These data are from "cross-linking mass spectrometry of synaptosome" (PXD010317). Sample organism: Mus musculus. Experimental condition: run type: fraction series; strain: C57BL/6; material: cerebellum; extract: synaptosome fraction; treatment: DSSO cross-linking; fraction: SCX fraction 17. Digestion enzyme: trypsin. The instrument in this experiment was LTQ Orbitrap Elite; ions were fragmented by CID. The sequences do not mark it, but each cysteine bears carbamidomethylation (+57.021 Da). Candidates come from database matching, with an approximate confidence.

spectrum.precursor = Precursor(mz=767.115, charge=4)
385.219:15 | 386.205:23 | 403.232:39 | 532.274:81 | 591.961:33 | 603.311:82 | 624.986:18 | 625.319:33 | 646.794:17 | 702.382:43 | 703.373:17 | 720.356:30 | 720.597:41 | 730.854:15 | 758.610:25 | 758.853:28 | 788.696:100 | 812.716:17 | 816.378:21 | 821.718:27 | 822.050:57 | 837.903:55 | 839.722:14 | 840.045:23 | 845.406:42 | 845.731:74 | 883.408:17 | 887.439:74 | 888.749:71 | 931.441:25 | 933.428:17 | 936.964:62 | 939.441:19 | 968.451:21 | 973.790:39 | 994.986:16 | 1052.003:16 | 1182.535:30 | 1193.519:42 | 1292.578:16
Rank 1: HLPEPESSKPEDLSQVVDDNM(ox)VAEQQK
Probability: 90%
Mods: oxidation on M21; Chemical formula: C128H205N35O50S; Monoisotopic mass: 3064.4295 Da; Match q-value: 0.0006; Order not fixed by the main ion series: H1-Q15, N20-M21
Ions assigned:
y3-18: 385.219
y3-17: 386.205
y3: 403.232
y4: 532.274
b16^3: 591.961
y5: 603.311
b17^3: 624.986
b17^3+i: 625.319
y11^2: 646.794
y6: 702.382
b21^3: 788.696
b22^3: 821.718
b22^3+i: 822.050
b15^2: 837.903
b23^3: 845.406
b16^2: 887.439
b17^2: 936.964
b26^3: 973.790
b19^2: 1052.003
b21^2: 1182.535
y10: 1193.519
y11: 1292.578